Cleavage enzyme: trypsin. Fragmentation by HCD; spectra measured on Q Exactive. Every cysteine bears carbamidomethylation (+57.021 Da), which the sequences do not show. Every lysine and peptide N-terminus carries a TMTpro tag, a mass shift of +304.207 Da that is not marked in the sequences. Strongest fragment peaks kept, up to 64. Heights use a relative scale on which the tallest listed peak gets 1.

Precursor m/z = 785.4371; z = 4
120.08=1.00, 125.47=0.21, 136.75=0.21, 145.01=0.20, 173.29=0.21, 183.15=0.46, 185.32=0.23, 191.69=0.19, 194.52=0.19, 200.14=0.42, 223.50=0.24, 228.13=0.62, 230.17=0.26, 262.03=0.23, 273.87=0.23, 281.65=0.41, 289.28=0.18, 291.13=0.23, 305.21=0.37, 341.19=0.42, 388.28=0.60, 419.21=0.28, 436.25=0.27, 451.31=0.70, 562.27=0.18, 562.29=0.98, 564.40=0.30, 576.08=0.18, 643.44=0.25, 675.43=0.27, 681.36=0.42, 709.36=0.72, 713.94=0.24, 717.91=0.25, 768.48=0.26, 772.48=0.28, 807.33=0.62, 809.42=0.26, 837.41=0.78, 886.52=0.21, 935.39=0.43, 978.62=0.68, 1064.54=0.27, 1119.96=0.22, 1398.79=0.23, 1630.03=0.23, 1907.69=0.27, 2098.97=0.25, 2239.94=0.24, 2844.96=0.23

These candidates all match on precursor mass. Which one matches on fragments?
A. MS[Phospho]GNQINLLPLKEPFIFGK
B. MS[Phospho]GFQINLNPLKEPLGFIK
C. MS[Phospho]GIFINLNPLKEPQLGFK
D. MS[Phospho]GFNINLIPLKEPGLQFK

Pick B, MS[Phospho]GFQINLNPLKEPLGFIK. Matched b and y ions per candidate: 3 for A, 7 for B, 3 for C and 3 for D.

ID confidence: 99%
Annotation:
120.08  imm F
305.21  whole tag
436.25  b(1)
451.31  y(1)
562.29  b(3)-H3PO4
564.40  y(2)
643.44  PLK internal
675.43  LKE internal
709.36  b(4)-H3PO4
768.48  y(4)
772.48  PLKE internal
807.33  b(4)
837.41  b(5)-H3PO4
935.39  b(5)
978.62  y(6)
1064.54  b(7)-H3PO4